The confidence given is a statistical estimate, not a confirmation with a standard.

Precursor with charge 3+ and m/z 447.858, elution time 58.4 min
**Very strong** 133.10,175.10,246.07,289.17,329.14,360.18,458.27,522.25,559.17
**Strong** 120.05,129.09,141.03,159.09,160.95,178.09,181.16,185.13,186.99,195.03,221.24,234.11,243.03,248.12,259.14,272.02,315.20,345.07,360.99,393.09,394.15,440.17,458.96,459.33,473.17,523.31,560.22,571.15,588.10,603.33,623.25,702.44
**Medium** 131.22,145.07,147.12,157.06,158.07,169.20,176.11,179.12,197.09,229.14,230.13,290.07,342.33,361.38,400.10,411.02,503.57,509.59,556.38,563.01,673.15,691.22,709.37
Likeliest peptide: C[Carbamidomethyl]QALDMTEM[Oxidation]AR
Probability correct: 99%
Modified residues: carbamidomethylation on C1 and oxidation on M9
Elemental formula: C51H88N16O20S3
Monoisotopic mass: 1340.5523 Da
Share of listed intensity explained: 30%
Organism: Mus musculus
Measured neutral mass: 1340.552 Da
Order not shown by the fragments: C1-Q2, A3-L4
Fragment ions: [(133.10, "a1"), (157.06, "y1-H2O"), (175.10, "y1"), (229.14, "y2-NH3"), (246.07, "y2"), (272.02, "b2-NH3"), (289.17, "b2"), (360.18, "b3 or b6 2+"), (393.09, "y3"), (473.17, "b4"), (522.25, "y4"), (588.10, "b5"), (623.25, "y5")]

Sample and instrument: Source organism: Mus musculus. Protein digestion was performed with trypsin. MS2 resolution: low (0.5 m/z tolerance).